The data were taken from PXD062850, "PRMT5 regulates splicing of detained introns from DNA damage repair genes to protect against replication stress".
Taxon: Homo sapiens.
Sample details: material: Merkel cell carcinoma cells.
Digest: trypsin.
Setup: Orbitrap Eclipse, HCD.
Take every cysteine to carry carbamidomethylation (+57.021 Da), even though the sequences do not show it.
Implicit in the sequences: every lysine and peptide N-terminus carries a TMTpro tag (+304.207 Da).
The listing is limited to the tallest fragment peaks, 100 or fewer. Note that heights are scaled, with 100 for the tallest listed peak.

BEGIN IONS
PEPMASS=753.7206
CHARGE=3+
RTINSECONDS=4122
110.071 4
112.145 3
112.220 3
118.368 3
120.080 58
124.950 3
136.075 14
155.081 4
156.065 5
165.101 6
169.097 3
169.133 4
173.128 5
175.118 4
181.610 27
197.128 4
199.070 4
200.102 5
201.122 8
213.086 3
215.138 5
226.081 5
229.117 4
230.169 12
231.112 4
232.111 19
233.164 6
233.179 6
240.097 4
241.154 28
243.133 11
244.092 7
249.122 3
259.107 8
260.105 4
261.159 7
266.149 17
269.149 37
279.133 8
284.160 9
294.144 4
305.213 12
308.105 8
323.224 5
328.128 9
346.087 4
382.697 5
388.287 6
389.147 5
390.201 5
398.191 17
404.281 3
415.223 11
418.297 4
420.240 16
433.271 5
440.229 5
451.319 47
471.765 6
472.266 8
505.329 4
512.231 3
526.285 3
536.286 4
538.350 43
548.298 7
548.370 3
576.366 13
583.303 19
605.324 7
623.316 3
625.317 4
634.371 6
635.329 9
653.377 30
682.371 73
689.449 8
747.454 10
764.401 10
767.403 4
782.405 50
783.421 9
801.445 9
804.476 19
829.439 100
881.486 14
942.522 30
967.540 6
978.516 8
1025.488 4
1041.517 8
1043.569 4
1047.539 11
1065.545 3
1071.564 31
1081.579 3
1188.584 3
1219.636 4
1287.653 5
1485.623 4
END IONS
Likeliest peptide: DYVFIEFCVEDSK
Match probability: 0.99
Mods: only the fixed ones | Theoretical neutral mass: 2258.1426 Da | Precursor error: -1.2 ppm | Intensity explained: 53% | Backbone bonds with an ion: 11 of 12 | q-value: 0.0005
Peak labels: 120.080 [imm F]; 136.075 [imm Y]; 201.122 [internal-VE-CO]; 215.138 [internal-IE-CO]; 229.117 [internal-VE]; 232.111 [internal-CV-CO]; 233.164 [internal-FI-CO]; 243.133 [internal-IE]; 260.105 [internal-CV]; 261.159 [internal-FI]; 305.213 [cleaved tag]; 308.105 [internal-FC]; 389.147 [internal-CVE]; 390.201 [internal-FIE]; 420.240 [b1]; 451.319 [y1]; 538.350 [y2]; 583.303 [b2]; 653.377 [y3]; 682.371 [b3]; 764.401 [y4-H2O]; 801.445 [a4]; 829.439 [b4]; 881.486 [y5]; 942.522 [b5]; 1041.517 [y6]; 1043.569 [a6]; 1071.564 [b6]; 1188.584 [y7]